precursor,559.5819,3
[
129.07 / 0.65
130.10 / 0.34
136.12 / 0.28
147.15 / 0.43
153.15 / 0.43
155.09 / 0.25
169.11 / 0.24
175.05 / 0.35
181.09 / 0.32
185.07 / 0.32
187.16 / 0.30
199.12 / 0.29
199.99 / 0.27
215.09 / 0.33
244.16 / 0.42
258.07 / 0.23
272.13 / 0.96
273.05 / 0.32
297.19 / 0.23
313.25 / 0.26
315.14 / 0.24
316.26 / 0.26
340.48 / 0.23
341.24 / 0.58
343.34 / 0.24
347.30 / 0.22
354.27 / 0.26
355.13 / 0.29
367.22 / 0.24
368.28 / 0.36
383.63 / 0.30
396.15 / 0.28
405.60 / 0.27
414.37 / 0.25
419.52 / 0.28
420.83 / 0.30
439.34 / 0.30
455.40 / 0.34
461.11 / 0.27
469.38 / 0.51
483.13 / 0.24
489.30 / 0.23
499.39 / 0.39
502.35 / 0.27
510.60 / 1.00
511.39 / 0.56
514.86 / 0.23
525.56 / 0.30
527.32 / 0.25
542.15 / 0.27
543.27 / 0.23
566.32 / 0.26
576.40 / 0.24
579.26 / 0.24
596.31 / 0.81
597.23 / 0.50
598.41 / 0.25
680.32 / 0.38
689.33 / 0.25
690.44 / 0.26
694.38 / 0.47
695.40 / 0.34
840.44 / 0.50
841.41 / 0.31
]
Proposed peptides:
1. EQGVESPGAQPASS[+79.9663]PR, probability 0.95
Modified residues: phosphorylation on S14 | Theoretical neutral mass: 1675.7203 Da | Error: +2.1 ppm | Matched intensity: 25% | Organism: Mus musculus | Measured neutral mass: 1675.724 Da | Order not shown by the fragments: E1-Q2, E5-Q10, P11-A12
Fragment annotation: 175.05: y1, 258.07: b2, 272.13: y2, 297.19: b3-H2O, 315.14: b3, 341.24: y3-H3PO4, 396.15: b4-H2O, 414.37: b4, 439.34: y3, 527.32: prec-H3PO4^3, 576.40: b12^2, 579.26: y5-H2O, 596.31: y6-H3PO4, 694.38: y6

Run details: Derived from Mus musculus. The mass spectrometer used for acquisition was Orbitrap Fusion Lumos. MS2 resolution: low (0.5 m/z tolerance).